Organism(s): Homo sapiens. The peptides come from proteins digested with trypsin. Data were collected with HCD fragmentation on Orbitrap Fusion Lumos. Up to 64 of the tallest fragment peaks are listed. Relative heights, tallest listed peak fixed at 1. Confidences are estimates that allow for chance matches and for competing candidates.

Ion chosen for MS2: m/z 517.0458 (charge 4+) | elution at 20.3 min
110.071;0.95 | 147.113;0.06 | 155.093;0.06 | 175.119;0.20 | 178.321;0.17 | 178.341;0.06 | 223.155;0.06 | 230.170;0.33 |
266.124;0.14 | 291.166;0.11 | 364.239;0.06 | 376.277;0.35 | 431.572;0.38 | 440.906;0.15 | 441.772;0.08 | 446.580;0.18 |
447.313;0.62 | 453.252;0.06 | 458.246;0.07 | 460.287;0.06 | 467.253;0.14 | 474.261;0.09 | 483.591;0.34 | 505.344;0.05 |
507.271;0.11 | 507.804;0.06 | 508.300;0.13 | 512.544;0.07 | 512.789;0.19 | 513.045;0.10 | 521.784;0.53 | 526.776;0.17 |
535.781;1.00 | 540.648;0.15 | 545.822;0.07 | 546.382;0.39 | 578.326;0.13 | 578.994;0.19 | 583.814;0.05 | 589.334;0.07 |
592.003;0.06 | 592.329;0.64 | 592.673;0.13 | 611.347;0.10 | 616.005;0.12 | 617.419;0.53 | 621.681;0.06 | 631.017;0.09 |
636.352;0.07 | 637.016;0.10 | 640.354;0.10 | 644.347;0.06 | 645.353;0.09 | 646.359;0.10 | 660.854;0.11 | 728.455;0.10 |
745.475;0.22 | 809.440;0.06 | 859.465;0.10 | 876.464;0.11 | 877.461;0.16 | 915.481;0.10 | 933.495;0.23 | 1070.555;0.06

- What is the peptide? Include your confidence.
  (+229.16)-RGSNTTSHLHQAVAK(+229.16), probability 99%

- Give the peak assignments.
  - b8++, 535.781
- imm H, 110.071
- b9++, 592.329
- y2, 447.313
- y4, 617.419
- y3, 546.382
- y1, 376.277
- b11+++, 483.591
- tag ion, 230.170
- b7, 933.495
- y5, 745.475
- precursor-NH3++++, 512.789
- b8-H2O++, 526.776
- b10+++, 440.906
- b7++, 467.253
- internal HQ, 266.124
- b10++, 660.854
- b12+++, 507.271
- b7-H2O, 915.481
- y5-NH3, 728.455
- y6++, 441.772
- precursor-H2O++++, 512.544
- b7-H2O++, 458.246
- b8, 1070.555
- b9-NH3++, 583.814

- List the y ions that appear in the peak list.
  y1, y2, y3, y4, y5 and y6.